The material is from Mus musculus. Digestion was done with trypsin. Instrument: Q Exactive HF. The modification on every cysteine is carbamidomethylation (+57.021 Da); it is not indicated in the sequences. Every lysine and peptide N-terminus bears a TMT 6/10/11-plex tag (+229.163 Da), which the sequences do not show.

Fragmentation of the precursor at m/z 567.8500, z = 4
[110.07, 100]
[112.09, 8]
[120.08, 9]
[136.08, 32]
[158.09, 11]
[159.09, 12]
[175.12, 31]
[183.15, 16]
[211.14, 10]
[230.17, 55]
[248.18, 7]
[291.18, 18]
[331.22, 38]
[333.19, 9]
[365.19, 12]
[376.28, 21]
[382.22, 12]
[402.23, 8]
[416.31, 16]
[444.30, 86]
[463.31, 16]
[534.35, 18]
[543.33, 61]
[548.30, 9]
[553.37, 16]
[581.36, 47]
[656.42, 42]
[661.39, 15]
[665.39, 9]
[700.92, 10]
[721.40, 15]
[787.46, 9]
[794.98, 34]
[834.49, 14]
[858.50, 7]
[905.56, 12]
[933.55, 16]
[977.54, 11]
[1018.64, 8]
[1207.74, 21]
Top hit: TIHVPAGRPIELVIPITGR (confidence 0.99)
Modifications: only the fixed ones | Theoretical neutral mass: 2267.3681 Da | Mass error: +1.2 ppm | Explained intensity: 67% | Bond coverage: 9 of 18 | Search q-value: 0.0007 | Protein: Titin (Ttn, A2ASS6) | Position in protein: 31536-31554 | Neutral mass: 2267.371 Da | Stretches of unproven order: P5-R8, P9-E11, L12-I14, P15-I16, T17-G18
Peaks accounted for:
110.07,H immonium
444.30,b2
543.33,y5
230.17,whole tag
581.36,b3
331.22,b1
794.98,y15++
175.12,y1
1207.74,y11
291.18,b3++
553.37,a3
416.31,a2
183.15,internal-PI-CO
382.22,internal-PAGR
158.09,y1-NH3
211.14,internal-PI
700.92,b11++
333.19,y3
112.09,R-NH3 immonium